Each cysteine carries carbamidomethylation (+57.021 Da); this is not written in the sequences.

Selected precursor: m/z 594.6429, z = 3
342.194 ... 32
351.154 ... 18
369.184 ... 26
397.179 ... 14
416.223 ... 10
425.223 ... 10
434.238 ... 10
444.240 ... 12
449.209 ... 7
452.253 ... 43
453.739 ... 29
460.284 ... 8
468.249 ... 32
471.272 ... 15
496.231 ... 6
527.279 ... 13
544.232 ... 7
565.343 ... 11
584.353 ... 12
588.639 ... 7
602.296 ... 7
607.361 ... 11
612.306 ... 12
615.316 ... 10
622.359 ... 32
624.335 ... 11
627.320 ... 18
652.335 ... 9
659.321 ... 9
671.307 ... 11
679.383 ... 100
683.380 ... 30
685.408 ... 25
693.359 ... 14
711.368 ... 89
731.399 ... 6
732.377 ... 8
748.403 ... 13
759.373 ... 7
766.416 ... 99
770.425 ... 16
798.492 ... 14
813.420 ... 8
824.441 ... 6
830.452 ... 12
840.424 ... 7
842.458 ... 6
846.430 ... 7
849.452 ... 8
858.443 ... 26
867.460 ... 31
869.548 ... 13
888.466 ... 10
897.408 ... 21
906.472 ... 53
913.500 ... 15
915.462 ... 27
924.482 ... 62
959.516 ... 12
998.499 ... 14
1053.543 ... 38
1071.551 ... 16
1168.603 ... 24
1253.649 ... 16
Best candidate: SKVED[Dehydrated]GIFGTSGGIGFTK
Posterior probability: 70%
Runners-up: S[Dehydrated]KVEDGIFGTSGGIGFTK - 10%; SKVE[Dehydrated]DGIFGTSGGIGFTK - 5%; another sequence or form - 15%
Observed mass: 1780.907 Da
Assigned peaks for the leading candidate:
y7	679.383
y8	766.416
b7	711.368
y10	924.482
y10-H2O	906.472
y4	452.253
y11-H2O	1053.543
y6	622.359
y9	867.460
a7	683.380
y10-H2O²⁺	453.739
b9	915.462
b8	858.443
y11	1071.551
b10-H2O	998.499
b7-H2O	693.359
y11-H2O²⁺	527.279
y8-H2O	748.403
b4	444.240
y5	565.343
y9²⁺	434.238
y9-H2O²⁺	425.223
y9-H2O	849.452
b16-NH3²⁺	759.373
precursor-H2O³⁺	588.639
b8-H2O	840.424

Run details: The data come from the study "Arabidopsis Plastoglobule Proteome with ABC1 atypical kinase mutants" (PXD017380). Species sampled: Arabidopsis thaliana. Sample details: strain: Col-0; time: 2.5 weeks growth; medium: soil, 16 hour photoperiod. Digestion protease: trypsin. What were the spectra measured on? Q Exactive.